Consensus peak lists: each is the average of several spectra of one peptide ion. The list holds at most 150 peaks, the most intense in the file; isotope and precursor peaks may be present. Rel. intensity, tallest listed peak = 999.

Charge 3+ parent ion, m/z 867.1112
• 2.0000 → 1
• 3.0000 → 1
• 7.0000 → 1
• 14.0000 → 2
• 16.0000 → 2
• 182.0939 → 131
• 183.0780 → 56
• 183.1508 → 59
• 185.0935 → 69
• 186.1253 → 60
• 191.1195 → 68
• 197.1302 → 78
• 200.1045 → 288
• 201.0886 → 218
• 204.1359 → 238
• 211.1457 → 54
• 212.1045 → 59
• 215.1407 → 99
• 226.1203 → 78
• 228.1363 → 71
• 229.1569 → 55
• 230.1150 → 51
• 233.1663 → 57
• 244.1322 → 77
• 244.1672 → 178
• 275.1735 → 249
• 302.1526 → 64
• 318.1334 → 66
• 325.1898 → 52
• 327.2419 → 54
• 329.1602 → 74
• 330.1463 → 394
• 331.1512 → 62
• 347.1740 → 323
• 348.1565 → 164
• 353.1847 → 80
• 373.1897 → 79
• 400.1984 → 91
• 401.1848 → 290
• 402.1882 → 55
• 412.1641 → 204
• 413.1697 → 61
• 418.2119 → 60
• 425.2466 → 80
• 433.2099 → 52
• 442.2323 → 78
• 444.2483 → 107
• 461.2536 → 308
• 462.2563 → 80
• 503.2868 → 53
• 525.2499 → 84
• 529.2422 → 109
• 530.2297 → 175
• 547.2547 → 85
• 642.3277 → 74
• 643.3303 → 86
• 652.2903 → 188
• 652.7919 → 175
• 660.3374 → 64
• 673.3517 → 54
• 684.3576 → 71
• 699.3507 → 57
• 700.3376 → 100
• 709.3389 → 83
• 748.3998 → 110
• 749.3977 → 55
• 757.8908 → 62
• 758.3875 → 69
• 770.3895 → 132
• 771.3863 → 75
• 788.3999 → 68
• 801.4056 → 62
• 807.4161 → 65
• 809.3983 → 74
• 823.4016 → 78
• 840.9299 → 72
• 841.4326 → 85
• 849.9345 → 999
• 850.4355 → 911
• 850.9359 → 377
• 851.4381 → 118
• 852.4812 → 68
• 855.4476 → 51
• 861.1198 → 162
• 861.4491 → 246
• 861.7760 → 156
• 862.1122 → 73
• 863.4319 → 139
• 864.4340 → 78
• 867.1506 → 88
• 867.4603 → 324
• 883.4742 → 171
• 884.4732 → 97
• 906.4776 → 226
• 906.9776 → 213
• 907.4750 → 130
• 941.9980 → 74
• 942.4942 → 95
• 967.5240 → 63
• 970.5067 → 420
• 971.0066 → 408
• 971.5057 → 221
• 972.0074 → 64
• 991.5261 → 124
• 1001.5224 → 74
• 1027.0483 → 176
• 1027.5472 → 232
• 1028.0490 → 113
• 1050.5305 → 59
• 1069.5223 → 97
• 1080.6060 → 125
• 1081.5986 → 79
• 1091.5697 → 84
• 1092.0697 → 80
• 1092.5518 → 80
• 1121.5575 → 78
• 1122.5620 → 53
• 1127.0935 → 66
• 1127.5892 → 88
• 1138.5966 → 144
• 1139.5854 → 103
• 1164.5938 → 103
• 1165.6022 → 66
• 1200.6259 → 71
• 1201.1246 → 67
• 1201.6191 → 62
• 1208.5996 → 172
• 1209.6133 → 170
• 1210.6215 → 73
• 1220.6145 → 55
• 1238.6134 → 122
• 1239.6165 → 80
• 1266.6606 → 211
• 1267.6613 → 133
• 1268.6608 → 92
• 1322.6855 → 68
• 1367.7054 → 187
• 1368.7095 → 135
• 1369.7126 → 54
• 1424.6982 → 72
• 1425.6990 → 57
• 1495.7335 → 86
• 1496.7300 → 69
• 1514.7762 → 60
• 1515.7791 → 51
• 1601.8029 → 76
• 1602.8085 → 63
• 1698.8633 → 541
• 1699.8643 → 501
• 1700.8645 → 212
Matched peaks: 849.9345 y16^2; 850.4355 y16^2 iso1; 1698.8633 y16; 1699.8643 y16 iso1; 970.5067 y19^2; 971.0066 y19^2 iso1; 330.1463 b3-NH3; 850.9359 y16^2 iso2; 347.1740 b3; 461.2536 y4; 401.1848 b4-NH3; 200.1045 b2; 275.1735 y3; 861.4491 precursor-H2O^3 iso1; 204.1359 y2; 1027.5472 y20^2 iso1; 906.4776 y17^2; 971.5057 y19^2 iso2; 201.0886 internal AE; 906.9776 y17^2 iso1; 1700.8645 y16 iso2; 1266.6606 y12; 1367.7054 y13; 1027.0483 y20^2; 530.2297 b5-NH3; 883.4742 b9-H2O; 348.1565 internal FAE; 861.1198 precursor-H2O^3; 861.7760 precursor-H2O^3 iso2; 1138.5966 y10; 863.4319 y8; 1368.7095 y13 iso1; 1267.6613 y12 iso1; 770.3895 b8-H2O; 182.0939 b2-H2O; 907.4750 y17^2 iso2; 991.5261 y9; 851.4381 y16^2 iso3; 1028.0490 y20^2 iso2; 748.3998 y7; 529.2422 b5-H2O; 1139.5854 y10 iso1; 700.3376 b7-NH3; 884.4732 b9-H2O iso1; 942.4942 y18^2 iso1; 1268.6608 y12 iso2; 400.1984 b4-H2O; 1127.5892 y22^2 iso1; 841.4326 y16-H2O^2 iso1; 547.2547 b5; 1091.5697 y21^2; 462.2563 y4 iso1; 1092.0697 y21^2 iso1; 864.4340 y8 iso1; 244.1322 internal KD; 1601.8029 y15; 771.3863 b8-H2O iso1; 329.1602 b3-H2O; 642.3277 b6-H2O; 941.9980 y18^2; 862.1122 precursor-H2O^3 iso3; 840.9299 y16-H2O^2; 684.3576 y13^2; 1200.6259 y23^2; 758.3875 y14^2 iso1; 185.0935 internal PS; 788.3999 b8; 1201.1246 y23^2 iso1; 1127.0935 y22^2; 660.3374 b6; 972.0074 y19^2 iso3; 1602.8085 y15 iso1; 757.8908 y14^2; 1201.6191 y23^2 iso2; 801.4056 y15^2; 331.1512 b3-NH3 iso1; 418.2119 b4; 1514.7762 y14; 186.1253 y2-H2O; 183.1508 internal LP-CO; 212.1045 internal TGA-H2O; 699.3507 b7-H2O; 183.0780 b2-NH3; 749.3977 y7 iso1; 402.1882 b4-NH3 iso1; 211.1457 internal LP; 1369.7126 y13 iso2; 433.2099 internal PSFT; 1515.7791 y14 iso1; 230.1150 internal TGA
Match: QAFAELGALPSFTGAFKDSTVWAGK 0.99
PTMs: none
Elemental formula: C121H179N29O35
Monoisotopic mass: 2598.3118 Da
Matched intensity: 74%

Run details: The sample is from Escherichia coli. How were the ions fragmented? By HCD.